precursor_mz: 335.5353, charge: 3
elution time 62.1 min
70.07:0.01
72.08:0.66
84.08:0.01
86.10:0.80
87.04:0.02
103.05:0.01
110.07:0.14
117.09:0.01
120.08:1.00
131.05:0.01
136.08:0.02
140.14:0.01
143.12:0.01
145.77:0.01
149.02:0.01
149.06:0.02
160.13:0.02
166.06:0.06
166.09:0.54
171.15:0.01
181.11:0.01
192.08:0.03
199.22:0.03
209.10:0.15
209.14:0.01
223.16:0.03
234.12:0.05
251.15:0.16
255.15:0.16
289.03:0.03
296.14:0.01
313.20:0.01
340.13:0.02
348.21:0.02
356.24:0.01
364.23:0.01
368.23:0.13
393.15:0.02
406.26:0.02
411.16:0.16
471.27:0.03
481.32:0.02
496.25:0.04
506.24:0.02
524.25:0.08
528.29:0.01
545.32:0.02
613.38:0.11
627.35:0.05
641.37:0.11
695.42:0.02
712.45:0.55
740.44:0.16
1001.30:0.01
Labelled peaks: 166.09: y1, 356.24: b3, 471.27: b4, 528.29: b5, 641.37: b6, 740.44: b7, 613.38: a6, 712.45: a7, 72.08: imm(V), 84.08: imm(K-17), 86.10: imm(L/I), 120.08: imm(F)
Best hit: RAKDGLVVF
Estimated confidence: firm
PTMs: none
Elemental formula: C46H77N13O12
Theoretical neutral mass: 1003.5815 Da
Bond coverage: 6 of 8
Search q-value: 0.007
Source protein: Secernin-1 (SCRN1, Q12765)
Taxon: Homo sapiens
Observed mass: 1003.584 Da
Order not fixed by the main ion series: R1-K3

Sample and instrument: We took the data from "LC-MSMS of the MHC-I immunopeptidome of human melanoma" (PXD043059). The biological source of the sample is Homo sapiens. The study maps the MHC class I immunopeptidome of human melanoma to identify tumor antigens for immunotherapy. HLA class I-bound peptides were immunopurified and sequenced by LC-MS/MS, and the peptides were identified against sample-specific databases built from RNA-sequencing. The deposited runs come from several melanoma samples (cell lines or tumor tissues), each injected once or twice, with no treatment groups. Sample details: extract: MHC class I immunoprecipitated peptides. The peptides were analyzed without enzymatic digestion. Source instrument: orbitrap.